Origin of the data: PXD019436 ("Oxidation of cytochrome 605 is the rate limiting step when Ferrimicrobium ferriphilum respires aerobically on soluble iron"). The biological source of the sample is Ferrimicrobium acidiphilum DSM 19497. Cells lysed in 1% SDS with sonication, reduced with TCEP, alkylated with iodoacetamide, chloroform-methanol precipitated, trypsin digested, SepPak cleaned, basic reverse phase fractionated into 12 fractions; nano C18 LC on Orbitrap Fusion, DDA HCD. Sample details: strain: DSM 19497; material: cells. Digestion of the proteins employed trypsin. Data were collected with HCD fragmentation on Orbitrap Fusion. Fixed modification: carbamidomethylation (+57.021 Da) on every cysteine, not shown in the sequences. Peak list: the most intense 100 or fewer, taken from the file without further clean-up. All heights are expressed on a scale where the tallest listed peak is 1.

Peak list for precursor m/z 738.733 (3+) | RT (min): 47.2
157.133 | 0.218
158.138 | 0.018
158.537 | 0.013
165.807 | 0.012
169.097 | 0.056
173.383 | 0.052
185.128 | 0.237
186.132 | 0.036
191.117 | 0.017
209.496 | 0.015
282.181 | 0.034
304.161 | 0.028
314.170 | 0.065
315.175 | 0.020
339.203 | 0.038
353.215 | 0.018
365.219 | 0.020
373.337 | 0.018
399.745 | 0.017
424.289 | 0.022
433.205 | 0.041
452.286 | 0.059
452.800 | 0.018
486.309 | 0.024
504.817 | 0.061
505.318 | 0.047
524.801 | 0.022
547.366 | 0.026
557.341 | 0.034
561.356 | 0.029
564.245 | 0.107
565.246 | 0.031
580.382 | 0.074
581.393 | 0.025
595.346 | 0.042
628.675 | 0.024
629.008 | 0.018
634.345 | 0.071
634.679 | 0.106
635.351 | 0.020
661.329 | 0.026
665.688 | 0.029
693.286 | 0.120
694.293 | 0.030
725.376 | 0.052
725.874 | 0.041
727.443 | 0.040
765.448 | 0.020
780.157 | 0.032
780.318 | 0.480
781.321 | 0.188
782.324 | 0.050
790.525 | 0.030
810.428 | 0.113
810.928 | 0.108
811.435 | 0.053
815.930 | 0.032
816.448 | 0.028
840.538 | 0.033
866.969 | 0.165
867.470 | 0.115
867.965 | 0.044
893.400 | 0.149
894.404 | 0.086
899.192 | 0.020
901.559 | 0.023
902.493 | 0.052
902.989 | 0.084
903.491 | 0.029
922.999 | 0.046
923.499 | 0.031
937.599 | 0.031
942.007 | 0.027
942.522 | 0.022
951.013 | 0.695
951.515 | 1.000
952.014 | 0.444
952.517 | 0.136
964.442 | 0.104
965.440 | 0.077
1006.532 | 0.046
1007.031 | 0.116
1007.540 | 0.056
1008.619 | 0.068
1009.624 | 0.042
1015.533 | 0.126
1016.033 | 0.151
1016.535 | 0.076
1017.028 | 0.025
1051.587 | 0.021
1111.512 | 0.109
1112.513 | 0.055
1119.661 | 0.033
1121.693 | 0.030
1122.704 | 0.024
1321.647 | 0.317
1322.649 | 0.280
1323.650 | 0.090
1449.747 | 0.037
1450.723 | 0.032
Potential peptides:
#1 ALEPAIGLKPIFALSEMEER, secure
PTMs: none | Formula: C100H164N24O30S | Monoisotopic mass: 2213.1766 Da | Share of listed intensity explained: 86% | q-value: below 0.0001 | Protein match: Putative formate dehydrogenase (FEAC_13830, A0A0D8FUU6) | Position in protein: 233-252 | Observed mass: 2213.177 Da | Order not shown by the fragments: A1-L2, G7-L8, P10-I11, E19-R20
Peak identities:
| m/z | ion |
|---|---|
| 304.161 | y(2) |
| 433.205 | y(3) |
| 564.245 | y(4) |
| 693.286 | y(5) |
| 780.318 | y(6) |
| 893.400 | y(7) |
| 964.442 | y(8) |
| 1111.512 | y(9) |
| 1321.647 | y(11) |
| 661.329 | y(11)++ |
| 1449.747 | y(12) |
| 725.376 | y(12)++ |
| 810.428 | y(14)++ |
| 866.969 | y(15)++ |
| 902.493 | y(16)++ |
| 951.013 | y(17)++ |
| 634.345 | y(17)+++ |
| 1015.533 | y(18)++ |
| 185.128 | b(2) |
| 314.170 | b(3) |
| 595.346 | b(6) |
| 765.448 | b(8) |
| 942.007 | y(17)-H2O++ |
| 1006.532 | y(18)-H2O++ |
| 1007.031 | y(18)-NH3++ |
| 157.133 | a(2) |
| 169.097 | int. PA |
| 282.181 | int. PAI |
| 339.203 | int. PAIG |
| 452.286 | int. PAIGL |
| 486.309 | int. KPIF |
| 580.382 | int. PAIGLK |
| 158.138 | a(2) 13C |
| 186.132 | b(2) 13C |
| 315.175 | b(3) 13C |
| 565.246 | y(4) 13C |
| 634.679 | y(17)+++ 13C |
| 694.293 | y(5) 13C |
| 725.874 | y(12)++ 13C |
| 781.321 | y(6) 13C |
| 782.324 | y(6) 13C2 |
| 810.928 | y(14)++ 13C |
| 811.435 | y(14)++ 13C2 |
| 867.470 | y(15)++ 13C |
| 867.965 | y(15)++ 13C2 |
| 894.404 | y(7) 13C |
| 902.989 | y(16)++ 13C |
| 903.491 | y(16)++ 13C2 |
| 951.515 | y(17)++ 13C |
| 952.014 | y(17)++ 13C2 |
| 952.517 | y(17)++ 13C3 |
| 965.440 | y(8) 13C |
| 1007.540 | y(18)-NH3++ 13C |
| 1016.033 | y(18)++ 13C |
| 1016.535 | y(18)++ 13C2 |
| 1017.028 | y(18)++ 13C3 |
| 1112.513 | y(9) 13C |
| 1322.649 | y(11) 13C |
| 1323.650 | y(11) 13C2 |